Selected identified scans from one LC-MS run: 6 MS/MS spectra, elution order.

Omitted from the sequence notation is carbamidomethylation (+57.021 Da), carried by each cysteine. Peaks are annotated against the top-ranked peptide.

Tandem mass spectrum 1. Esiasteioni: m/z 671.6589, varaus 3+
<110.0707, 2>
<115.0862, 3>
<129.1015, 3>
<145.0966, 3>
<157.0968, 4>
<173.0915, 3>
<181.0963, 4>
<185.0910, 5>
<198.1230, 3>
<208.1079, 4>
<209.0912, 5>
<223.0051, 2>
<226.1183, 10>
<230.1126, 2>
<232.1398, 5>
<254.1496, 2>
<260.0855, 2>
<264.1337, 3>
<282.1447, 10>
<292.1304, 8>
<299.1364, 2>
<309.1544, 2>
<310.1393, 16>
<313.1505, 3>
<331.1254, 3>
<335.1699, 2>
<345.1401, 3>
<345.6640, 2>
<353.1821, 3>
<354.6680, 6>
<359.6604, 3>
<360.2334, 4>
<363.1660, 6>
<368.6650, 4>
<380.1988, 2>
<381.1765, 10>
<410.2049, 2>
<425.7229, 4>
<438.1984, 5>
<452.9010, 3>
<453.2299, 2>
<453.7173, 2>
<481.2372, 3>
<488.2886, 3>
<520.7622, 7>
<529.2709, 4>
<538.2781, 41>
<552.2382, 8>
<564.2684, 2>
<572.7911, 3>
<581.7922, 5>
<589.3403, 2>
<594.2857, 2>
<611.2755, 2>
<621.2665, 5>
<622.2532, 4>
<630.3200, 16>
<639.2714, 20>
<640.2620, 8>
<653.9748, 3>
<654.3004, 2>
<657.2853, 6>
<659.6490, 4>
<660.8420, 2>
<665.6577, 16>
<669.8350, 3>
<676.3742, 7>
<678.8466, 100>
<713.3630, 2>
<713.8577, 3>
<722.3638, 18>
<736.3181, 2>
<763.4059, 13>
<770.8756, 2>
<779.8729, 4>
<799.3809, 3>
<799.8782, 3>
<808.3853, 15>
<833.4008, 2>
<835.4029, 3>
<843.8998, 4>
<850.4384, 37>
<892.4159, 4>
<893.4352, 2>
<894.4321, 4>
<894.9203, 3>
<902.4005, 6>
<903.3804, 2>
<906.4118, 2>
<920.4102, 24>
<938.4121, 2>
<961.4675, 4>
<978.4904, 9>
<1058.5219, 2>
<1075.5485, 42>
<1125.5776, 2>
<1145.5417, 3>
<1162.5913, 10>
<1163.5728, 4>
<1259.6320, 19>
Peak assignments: 678.8466 y(13)^2, 1075.5485 y(10), 538.2781 y(10)^2, 850.4384 y(8), 920.4102 b(10)-H2O, 639.2714 b(7)-H2O, 1259.6320 y(12), 722.3638 y(14)^2, 665.6577 precursor-H2O^3, 310.1393 b(3)-NH3, 630.3200 y(12)^2, 808.3853 y(16)^2, 763.4059 y(7), 1162.5913 y(11), 226.1183 b(2), 282.1447 internal SPP, 381.1765 b(4)-NH3, 978.4904 y(9), 552.2382 b(6)-H2O, 640.2620 b(7)-NH3, 676.3742 y(6), 657.2853 b(7), 232.1398 y(2), 209.0912 b(2)-NH3, 438.1984 b(5)-NH3, 581.7922 y(11)^2, 185.0910 internal SP, 779.8729 y(15)^2, 360.2334 y(3), 157.0968 internal SP-CO, 843.8998 y(17)^2, 961.4675 y(9)-NH3, 894.4321 y(18)^2, 208.1079 b(2)-H2O, 425.7229 y(8)^2, 529.2709 y(10)-H2O^2, 145.0966 internal TA-CO, 264.1337 internal SPP-H2O, 198.1230 a(2), 669.8350 y(13)-H2O^2, 488.2886 y(4), 799.8782 y(16)-NH3^2, 173.0915 internal TA, 313.1505 internal SPQ, 799.3809 y(16)-H2O^2, 481.2372 y(9)-NH3^2, 713.8577 y(14)-NH3^2, 345.1401 internal TAGD, 572.7911 y(11)-H2O^2, 835.4029 y(17)-NH3^2, 331.1254 internal AGDS, 833.4008 y(8)-NH3, 589.3403 y(5), 410.2049 internal PSPQ, 770.8756 y(15)-H2O^2, 713.3630 y(14)-H2O^2, 1058.5219 y(10)-NH3, 230.1126 internal TQ, 938.4121 b(10), 736.3181 b(8)-H2O, 260.0855 internal GDS, 594.2857 internal PPSPQS, 309.1544 b(3)-H2O
ID: QPTAGDSPPSPQSSSTQKGR
Estimated probability: 99%
Could also be: none found
Monoisotopic mass: 2011.9559 Da

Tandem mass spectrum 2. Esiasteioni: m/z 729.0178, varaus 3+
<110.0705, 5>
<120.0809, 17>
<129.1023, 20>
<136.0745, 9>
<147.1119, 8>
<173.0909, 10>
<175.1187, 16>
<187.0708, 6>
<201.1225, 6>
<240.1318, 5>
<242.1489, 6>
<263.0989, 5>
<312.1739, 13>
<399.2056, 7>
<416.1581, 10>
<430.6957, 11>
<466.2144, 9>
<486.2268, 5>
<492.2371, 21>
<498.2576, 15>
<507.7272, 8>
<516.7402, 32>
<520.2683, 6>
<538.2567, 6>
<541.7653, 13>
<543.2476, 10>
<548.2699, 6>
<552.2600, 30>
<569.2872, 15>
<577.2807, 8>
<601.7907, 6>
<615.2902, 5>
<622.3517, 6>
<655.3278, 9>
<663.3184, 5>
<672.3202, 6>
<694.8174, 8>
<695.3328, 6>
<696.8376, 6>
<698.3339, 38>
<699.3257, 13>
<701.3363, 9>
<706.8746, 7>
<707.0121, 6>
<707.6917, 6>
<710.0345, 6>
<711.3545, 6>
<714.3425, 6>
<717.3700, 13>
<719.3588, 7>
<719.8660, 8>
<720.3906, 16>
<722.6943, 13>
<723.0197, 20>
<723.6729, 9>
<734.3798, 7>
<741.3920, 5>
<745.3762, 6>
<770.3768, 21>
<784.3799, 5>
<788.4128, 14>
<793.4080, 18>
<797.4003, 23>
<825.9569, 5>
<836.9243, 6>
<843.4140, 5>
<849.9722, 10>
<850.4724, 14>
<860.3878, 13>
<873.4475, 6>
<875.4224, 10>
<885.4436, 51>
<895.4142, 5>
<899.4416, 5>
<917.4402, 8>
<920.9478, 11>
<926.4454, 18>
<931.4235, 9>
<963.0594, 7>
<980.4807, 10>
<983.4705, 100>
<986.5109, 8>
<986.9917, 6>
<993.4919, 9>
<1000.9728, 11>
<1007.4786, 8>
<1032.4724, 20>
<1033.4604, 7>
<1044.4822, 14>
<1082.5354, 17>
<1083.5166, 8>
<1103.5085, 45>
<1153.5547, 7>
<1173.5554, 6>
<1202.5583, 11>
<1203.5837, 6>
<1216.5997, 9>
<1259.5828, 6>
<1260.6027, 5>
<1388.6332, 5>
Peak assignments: 983.4705 y(8), 1103.5085 b(11), 698.3339 y(5), 516.7402 b(10)^2, 552.2600 b(11)^2, 797.4003 y(6), 770.3768 b(8), 492.2371 y(8)^2, 723.0197 precursor-H2O^3, 1032.4724 b(10), 926.4454 y(7), 120.0809 immonium F, 1082.5354 y(9), 175.1187 y(1), 498.2576 y(3), 569.2872 y(4), 699.3257 y(12)-H2O^2, 312.1739 y(2), 541.7653 y(9)^2, 1202.5583 b(12), 543.2476 b(11)-H2O^2, 173.0909 b(2), 507.7272 b(10)-H2O^2, 694.8174 b(14)^2, 577.2807 y(10)^2, 917.4402 b(9), 1153.5547 y(10), 399.2056 y(6)^2, 242.1489 a(3), 695.3328 y(19)^3, 1259.5828 b(13), 601.7907 b(12)^2, 187.0708 internal DA, 1388.6332 b(14), 263.0989 internal FD, 110.0705 immonium H, 899.4416 b(9)-H2O
ID: TAPRDTGAFDAVGEVEAWHR
Estimated probability: 99%
Could also be: none found
Monoisotopic mass: 2184.0348 Da

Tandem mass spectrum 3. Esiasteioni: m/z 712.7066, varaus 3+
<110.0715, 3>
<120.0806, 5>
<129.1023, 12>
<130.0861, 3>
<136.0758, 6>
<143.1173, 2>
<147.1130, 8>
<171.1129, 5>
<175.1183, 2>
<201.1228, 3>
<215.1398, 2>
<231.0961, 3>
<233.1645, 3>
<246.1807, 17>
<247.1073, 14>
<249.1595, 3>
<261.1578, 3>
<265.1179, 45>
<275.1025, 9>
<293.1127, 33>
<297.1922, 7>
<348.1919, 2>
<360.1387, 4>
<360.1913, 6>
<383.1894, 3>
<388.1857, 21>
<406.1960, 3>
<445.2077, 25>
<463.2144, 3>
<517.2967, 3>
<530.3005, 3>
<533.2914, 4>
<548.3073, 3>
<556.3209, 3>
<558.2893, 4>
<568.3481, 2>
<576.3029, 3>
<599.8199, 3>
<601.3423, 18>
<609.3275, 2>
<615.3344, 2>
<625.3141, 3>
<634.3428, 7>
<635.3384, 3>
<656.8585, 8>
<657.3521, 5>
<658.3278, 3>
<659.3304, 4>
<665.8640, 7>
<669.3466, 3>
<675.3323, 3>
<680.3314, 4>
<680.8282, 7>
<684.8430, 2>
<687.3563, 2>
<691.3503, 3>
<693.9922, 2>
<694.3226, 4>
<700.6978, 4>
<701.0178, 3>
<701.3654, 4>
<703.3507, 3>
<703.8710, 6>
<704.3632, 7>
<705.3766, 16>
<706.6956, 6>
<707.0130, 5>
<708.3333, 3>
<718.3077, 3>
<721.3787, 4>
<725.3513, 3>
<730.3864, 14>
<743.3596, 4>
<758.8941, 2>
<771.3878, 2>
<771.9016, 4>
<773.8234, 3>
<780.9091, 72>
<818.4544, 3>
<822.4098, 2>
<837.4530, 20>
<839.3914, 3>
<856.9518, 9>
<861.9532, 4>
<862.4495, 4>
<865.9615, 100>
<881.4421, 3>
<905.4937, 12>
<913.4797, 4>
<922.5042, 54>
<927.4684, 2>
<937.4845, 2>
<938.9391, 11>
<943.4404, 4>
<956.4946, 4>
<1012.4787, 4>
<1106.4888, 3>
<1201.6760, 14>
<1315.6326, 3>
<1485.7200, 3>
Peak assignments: 865.9615 y(17)^2, 780.9091 y(15)^2, 922.5042 y(18)^2, 265.1179 a(2), 293.1127 b(2), 445.2077 b(4)-H2O, 388.1857 b(3)-H2O, 837.4530 y(16)^2, 601.3423 y(12)^2, 246.1807 y(2), 705.3766 y(7), 730.3864 y(14)^2, 1201.6760 y(12), 905.4937 y(9), 129.1023 y(1)-H2O, 856.9518 y(17)-H2O^2, 275.1025 b(2)-H2O, 147.1130 y(1), 656.8585 y(13)-H2O^2, 634.3428 y(6), 665.8640 y(13)^2, 297.1922 internal PAK, 136.0758 immonium Y, 171.1129 internal LG, 657.3521 y(13)-NH3^2, 721.3787 y(14)-H2O^2, 533.2914 y(5), 360.1387 internal TEE, 771.9016 y(15)-H2O^2, 558.2893 b(5)-H2O, 548.3073 a(5), 231.0961 internal TE, 406.1960 b(3), 818.4544 y(8), 130.0861 y(1)-NH3, 463.2144 b(4), 517.2967 y(10)^2, 576.3029 b(5), 201.1228 internal SL, 568.3481 internal PAKSLA, 143.1173 internal LG-CO, 615.3344 y(18)^3, 215.1398 internal LT
ID: EYLGLTEEPAKSLATTADVK
Estimated probability: 99%
Could also be: none found
Monoisotopic mass: 2135.0998 Da

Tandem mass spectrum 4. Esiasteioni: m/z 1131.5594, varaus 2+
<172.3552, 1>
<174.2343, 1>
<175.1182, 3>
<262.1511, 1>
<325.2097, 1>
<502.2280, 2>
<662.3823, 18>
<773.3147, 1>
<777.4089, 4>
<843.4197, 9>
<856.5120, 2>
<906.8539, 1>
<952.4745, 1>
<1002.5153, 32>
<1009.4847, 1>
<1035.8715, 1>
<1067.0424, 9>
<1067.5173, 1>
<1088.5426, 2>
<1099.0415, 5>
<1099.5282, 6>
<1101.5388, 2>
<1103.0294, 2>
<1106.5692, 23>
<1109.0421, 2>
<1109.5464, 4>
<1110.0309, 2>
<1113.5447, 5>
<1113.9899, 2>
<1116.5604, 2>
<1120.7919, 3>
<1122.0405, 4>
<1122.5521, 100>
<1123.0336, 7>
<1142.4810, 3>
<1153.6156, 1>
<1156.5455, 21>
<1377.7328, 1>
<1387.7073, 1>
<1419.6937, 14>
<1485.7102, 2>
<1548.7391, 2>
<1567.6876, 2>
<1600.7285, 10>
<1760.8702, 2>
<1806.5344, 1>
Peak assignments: 1122.5521 precursor-H2O^2, 1002.5153 y(18)^2, 1106.5692 y(10), 1156.5455 b(10), 662.3823 y(6), 1419.6937 y(13), 1600.7285 b(14), 843.4197 b(7), 1067.0424 y(19)^2, 1123.0336 precursor-NH3^2, 777.4089 y(7), 175.1182 y(1), 1485.7102 b(13), 502.2280 b(4), 1548.7391 y(14), 262.1511 y(2)
ID: EESRLVEPTDSLEDSLLSSR
Estimated probability: 99%
Could also be: none found
Monoisotopic mass: 2261.1023 Da

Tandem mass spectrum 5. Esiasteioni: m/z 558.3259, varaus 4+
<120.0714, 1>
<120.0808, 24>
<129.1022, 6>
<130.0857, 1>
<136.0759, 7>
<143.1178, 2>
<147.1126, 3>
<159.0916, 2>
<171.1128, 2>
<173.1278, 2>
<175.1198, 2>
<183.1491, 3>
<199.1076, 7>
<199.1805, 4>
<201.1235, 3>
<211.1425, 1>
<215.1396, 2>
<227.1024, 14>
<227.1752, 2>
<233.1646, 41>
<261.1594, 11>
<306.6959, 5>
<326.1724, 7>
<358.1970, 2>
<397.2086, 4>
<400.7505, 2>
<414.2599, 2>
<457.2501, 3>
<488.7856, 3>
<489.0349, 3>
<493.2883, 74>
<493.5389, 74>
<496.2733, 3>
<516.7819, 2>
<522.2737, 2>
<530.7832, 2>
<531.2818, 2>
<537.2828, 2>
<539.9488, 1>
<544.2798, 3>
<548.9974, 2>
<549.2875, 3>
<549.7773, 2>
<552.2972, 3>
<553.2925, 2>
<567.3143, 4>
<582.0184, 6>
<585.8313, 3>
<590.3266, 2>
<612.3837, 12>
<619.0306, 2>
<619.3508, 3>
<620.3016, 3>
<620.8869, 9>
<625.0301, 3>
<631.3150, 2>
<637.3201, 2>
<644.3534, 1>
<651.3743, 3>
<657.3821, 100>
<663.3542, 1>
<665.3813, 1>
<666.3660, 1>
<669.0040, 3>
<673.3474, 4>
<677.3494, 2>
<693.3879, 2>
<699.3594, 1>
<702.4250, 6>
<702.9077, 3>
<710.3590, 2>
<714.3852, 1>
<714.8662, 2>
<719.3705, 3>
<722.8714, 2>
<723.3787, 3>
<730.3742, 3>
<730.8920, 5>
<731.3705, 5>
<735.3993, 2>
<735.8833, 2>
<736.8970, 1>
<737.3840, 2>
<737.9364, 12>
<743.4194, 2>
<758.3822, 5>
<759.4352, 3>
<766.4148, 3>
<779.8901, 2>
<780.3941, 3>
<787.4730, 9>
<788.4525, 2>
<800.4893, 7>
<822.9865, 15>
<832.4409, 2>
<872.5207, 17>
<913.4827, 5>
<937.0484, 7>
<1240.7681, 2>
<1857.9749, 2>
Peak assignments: 657.3821 y(18)^3, 493.5389 y(18)^4 isotope, 493.2883 y(18)^4, 233.1646 a(2), 120.0808 immonium F, 872.5207 y(16)^2, 822.9865 y(15)^2, 227.1024 internal PE, 612.3837 y(11)-NH3^2, 737.9364 y(13)^2, 261.1594 b(2), 620.8869 y(11)^2, 787.4730 y(14)^2, 937.0484 y(17)^2, 136.0759 immonium Y, 326.1724 internal PEV, 199.1076 internal PE-CO, 800.4893 y(7), 582.0184 y(16)^3, 129.1022 y(1)-H2O, 702.4250 y(12)^2, 567.3143 internal PEVAVA, 397.2086 internal PEVA, 147.1126 y(1), 183.1491 internal IP-CO, 625.0301 y(17)^3, 548.9974 y(15)^3, 414.2599 y(11)^3, 215.1396 internal LT, 400.7505 y(7)^2, 143.1178 internal VA-CO, 1240.7681 y(11), 171.1128 internal VA, 130.0857 y(1)-NH3, 211.1425 internal IP
ID: FIPEVAVAYPKSKPLTTQIK
Estimated probability: 99%
Could also be: none found
Monoisotopic mass: 2229.2773 Da

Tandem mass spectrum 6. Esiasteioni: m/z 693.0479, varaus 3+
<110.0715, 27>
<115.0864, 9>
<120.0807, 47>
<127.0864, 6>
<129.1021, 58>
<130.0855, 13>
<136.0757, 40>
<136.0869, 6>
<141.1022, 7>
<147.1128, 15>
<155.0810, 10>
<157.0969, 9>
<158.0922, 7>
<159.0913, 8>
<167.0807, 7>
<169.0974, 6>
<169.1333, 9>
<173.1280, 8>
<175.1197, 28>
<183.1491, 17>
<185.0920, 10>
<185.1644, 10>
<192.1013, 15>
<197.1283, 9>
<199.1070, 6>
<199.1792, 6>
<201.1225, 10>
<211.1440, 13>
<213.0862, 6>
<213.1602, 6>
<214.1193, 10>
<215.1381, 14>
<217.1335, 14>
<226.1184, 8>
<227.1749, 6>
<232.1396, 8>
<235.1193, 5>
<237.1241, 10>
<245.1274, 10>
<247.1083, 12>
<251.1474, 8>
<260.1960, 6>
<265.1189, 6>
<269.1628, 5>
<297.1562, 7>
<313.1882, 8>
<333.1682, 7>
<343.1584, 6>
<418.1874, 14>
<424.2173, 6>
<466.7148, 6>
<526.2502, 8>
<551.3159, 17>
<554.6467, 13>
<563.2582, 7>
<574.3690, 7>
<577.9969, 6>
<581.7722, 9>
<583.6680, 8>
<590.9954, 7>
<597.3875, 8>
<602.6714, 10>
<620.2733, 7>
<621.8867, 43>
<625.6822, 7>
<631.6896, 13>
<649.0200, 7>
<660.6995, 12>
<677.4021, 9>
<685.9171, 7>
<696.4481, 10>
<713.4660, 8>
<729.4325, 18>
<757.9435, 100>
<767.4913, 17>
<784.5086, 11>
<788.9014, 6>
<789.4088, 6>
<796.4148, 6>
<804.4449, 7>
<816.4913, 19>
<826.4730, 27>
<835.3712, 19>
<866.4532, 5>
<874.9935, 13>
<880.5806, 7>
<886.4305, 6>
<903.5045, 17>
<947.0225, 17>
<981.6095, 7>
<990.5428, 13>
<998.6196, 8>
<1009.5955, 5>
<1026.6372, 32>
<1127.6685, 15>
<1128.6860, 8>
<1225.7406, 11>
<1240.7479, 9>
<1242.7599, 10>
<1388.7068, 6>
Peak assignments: 757.9435 y(14)^2, 120.0807 immonium F, 621.8867 y(11)^2, 175.1197 y(1), 110.0715 immonium H, 826.4730 y(15)^2, 835.3712 b(9), 729.4325 y(13)^2, 767.4913 y(7)-NH3, 947.0225 y(18)^2, 903.5045 y(17)^2, 217.1335 internal PF-CO, 418.1874 b(9)^2, 215.1381 internal TL, 631.6896 y(18)^3, 874.9935 y(16)^2, 990.5428 y(19)^2, 660.6995 y(19)^3, 784.5086 y(7), 1225.7406 y(11)-NH3, 1242.7599 y(11), 185.0920 b(2), 696.4481 y(6)-NH3, 185.1644 internal VL-CO, 155.0810 internal GP, 245.1274 internal PF, 602.6714 y(17)^3, 197.1283 internal TL-H2O, 157.0969 a(2), 677.4021 y(12)-NH3^2, 581.7722 b(12)-H2O^2, 713.4660 y(6), 1128.6860 y(10)-NH3, 597.3875 y(5)-NH3, 232.1396 y(2), 226.1184 internal QP, 981.6095 y(9)-NH3, 880.5806 y(8)-NH3, 620.2733 b(7), 167.0807 b(2)-H2O, 563.2582 b(6), 685.9171 y(12)^2, 158.0922 y(1)-NH3, 227.1749 internal LL, 789.4088 b(16)^2 isotope, 466.7148 b(10)^2, 199.1792 internal LL-CO, 213.1602 internal VL, 127.0864 internal GP-CO, 788.9014 b(16)^2, 235.1193 internal PH
ID: PSSGPHGSQPFTLAVLLRGR
Estimated probability: 99%
Could also be: none found
Monoisotopic mass: 2076.1229 Da

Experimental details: Fragmentation technique: HCD. These are synthetic peptides, not a digest.